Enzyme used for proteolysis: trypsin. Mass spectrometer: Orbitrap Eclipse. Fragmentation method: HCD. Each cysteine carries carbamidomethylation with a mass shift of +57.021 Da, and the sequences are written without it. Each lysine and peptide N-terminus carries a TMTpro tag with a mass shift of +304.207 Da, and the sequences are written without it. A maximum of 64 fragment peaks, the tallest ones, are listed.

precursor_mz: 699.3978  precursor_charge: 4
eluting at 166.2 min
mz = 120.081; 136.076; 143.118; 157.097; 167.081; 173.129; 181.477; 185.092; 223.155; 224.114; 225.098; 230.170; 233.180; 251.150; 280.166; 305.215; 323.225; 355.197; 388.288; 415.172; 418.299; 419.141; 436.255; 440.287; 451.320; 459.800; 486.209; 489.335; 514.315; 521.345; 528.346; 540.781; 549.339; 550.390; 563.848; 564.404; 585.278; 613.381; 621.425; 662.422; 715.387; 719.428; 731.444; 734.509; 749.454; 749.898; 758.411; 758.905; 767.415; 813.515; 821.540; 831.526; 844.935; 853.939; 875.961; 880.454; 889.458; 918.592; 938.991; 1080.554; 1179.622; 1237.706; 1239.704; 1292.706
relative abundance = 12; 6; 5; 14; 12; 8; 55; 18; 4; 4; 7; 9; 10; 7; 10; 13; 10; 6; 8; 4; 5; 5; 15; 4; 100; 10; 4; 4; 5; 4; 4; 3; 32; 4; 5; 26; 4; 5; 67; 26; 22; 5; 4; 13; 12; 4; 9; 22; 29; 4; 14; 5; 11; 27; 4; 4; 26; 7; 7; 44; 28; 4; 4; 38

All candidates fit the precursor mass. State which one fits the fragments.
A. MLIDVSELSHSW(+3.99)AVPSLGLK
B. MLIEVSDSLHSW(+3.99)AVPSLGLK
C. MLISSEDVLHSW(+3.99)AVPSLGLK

Candidate C: MLISSEDVLHSW(+3.99)AVPSLGLK. How many b and y ions match? 16 for A, 17 for B and 19 for C.

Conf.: fairly high
Annotated peaks: y1 = 451.320, y2 = 564.404, y3 = 621.425, y4 = 734.509, y5 = 821.540, y6 = 918.592, y6++ = 459.800, b1 = 436.255, b2 = 549.339, b3 = 662.422, b4 = 749.454, b7 = 1080.554, b8 = 1179.622, b9 = 1292.706, b10++ = 715.387, b11++ = 758.905, b12++ = 853.939, b13++ = 889.458, b14++ = 938.991, b4-H2O = 731.444, b11-H2O++ = 749.898, b12-H2O++ = 844.935, b13-H2O++ = 880.454, a2 = 521.345, int PS-CO = 157.097, int PS-H2O = 167.081, int PS = 185.092, int LH-CO = 223.155, int HS = 225.098, int LH = 251.150, int AVPS = 355.197, int HSW(+3.99) = 415.172, int SSED = 419.141, int HSW(+3.99)A = 486.209, cleaved tag = 305.215